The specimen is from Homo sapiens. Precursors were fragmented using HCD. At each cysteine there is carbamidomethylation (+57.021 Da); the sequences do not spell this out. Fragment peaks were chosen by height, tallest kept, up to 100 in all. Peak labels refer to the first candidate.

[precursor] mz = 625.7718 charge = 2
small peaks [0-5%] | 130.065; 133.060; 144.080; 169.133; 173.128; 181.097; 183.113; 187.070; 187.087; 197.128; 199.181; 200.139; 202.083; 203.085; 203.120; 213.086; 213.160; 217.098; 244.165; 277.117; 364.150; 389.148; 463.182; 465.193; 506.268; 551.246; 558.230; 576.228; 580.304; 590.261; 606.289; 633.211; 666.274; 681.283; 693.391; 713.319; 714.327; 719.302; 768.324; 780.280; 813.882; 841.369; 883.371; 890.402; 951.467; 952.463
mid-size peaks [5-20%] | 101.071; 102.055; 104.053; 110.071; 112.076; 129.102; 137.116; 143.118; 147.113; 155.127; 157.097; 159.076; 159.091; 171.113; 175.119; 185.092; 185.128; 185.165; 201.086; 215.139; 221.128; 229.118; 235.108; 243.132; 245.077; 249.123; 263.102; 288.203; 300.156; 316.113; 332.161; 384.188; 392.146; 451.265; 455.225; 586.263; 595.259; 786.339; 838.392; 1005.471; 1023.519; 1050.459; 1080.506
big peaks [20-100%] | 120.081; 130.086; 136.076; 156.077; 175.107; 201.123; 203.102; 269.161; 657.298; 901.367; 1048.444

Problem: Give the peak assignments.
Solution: E immonium = 102.06, M immonium = 104.05, H immonium = 110.07, F immonium = 120.08, y1 = 156.08, AD-CO internal = 159.08, a2 = 175.11, b2-H2O = 185.09, AD internal = 187.07, EA internal = 201.09, DL-CO internal = 201.12, AM internal = 203.09, b2 = 203.10, TF-CO internal = 221.13, DL internal = 229.12, FD-CO internal = 235.11, DE internal = 245.08, TF internal = 249.12, FD internal = 263.10, y2 = 269.16, ADL internal = 300.16, DEA internal = 316.11, b3-H2O = 332.16, TFD internal = 364.15, y3 = 384.19, AMAD internal = 389.15, FDE internal = 392.15, y4 = 455.23, FDEA internal = 463.18, b4 = 465.19, b5-H2O = 576.23, y5 = 586.26, y6 = 657.30, y7-H2O = 768.32, y7 = 786.34, y8-H2O = 883.37, y8 = 901.37, y9 = 1048.44

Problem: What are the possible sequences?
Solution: TTFDEAMADLH 0.99

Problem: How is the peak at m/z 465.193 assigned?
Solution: The identity of the m/z 465.193 peak is b4: the first 4 residues (TTFD), charge 1+.

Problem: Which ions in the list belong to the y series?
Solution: y1, y2, y3, y4, y5, y6, y7, y8 and y9.